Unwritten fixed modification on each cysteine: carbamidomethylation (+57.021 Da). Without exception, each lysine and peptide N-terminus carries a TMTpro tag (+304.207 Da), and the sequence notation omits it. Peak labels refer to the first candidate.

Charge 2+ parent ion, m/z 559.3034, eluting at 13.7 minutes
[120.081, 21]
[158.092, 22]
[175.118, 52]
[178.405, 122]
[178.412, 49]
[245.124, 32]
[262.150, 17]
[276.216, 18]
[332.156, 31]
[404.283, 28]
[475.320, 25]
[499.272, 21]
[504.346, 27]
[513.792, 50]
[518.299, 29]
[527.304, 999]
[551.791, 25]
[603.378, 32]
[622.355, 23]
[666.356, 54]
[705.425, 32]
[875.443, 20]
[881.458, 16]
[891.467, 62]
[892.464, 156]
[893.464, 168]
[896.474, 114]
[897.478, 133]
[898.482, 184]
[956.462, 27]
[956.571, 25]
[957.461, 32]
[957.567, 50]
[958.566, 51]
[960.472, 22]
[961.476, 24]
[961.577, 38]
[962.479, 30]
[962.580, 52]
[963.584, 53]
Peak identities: 175.118: y1 +R; 262.150: y2 +S; 666.356: y6; 622.355: b3 +M[Oxidation]GI; 158.092: y1-NH3; 245.124: y2-NH3; 332.156: y3-NH3; 705.425: b4-CH4SO; 527.304: precursor-CH4SO++; 120.081: imm F
Match: M[Oxidation]GIFSSR [probable, 90%]
PTMs: oxidation on M1
Calculated monoisotopic mass: 1116.5922 Da
Mass error: +0.0 ppm
Intensity explained: 43%
Backbone bonds with an ion: 4 of 6
Protein: Dolichyl-phosphate beta-glucosyltransferase (ALG5, Q9Y673)
Location: 149-155
Protein's organism: Homo sapiens

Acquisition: Sample species: Homo sapiens. Cleaved with trypsin. Which instrument and fragmentation? Orbitrap Fusion Lumos and HCD.